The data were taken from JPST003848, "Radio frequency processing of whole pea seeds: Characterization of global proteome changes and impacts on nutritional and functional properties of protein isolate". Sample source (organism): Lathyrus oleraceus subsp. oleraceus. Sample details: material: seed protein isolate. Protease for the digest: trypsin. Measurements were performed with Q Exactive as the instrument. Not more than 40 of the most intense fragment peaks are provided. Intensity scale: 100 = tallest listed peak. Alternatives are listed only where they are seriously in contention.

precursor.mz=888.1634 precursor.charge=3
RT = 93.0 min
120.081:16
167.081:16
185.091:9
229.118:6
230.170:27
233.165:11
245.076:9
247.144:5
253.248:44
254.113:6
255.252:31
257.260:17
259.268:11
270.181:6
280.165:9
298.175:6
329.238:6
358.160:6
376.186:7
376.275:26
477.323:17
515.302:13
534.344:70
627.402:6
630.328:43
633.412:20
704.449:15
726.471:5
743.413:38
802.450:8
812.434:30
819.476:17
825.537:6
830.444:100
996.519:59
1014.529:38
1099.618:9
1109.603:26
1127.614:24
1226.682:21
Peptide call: [TMT6plex]-VADDLSPSIVFIDEIDAVGTK[TMT6plex] - 0.99
Mods: a TMT 6/10/11-plex tag on the N-terminus and a TMT 6/10/11-plex tag on K21 | Calculated mass: 2661.4519 Da | Precursor error: +6.2 ppm | Matched intensity: 83% | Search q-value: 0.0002 | Order taken from the database: A2-D3, P7-S8, F11-I15
Assignments: 830.44 = b6; 534.34 = y3; 996.52 = b8-18; 630.33 = b4; 743.41 = b5; 1014.53 = b8; 812.43 = b6-18; 230.17 = intact tag; 1109.60 = b9-18; 376.28 = y1; 1127.61 = b9; 1226.68 = b10; 633.41 = y4; 477.32 = y2; 819.48 = y6; 120.08 = F immonium; 167.08 = internal-SP-18; 704.45 = y5; 515.30 = b3; 245.08 = internal-DE; 185.09 = internal-SP; 1099.62 = a9; 280.17 = internal-LSP-18; 802.45 = y6-17; 376.19 = internal-FID; 329.24 = b1; 298.18 = internal-LSP; 229.12 = internal-DL; 358.16 = internal-IDE; 247.14 = internal-VF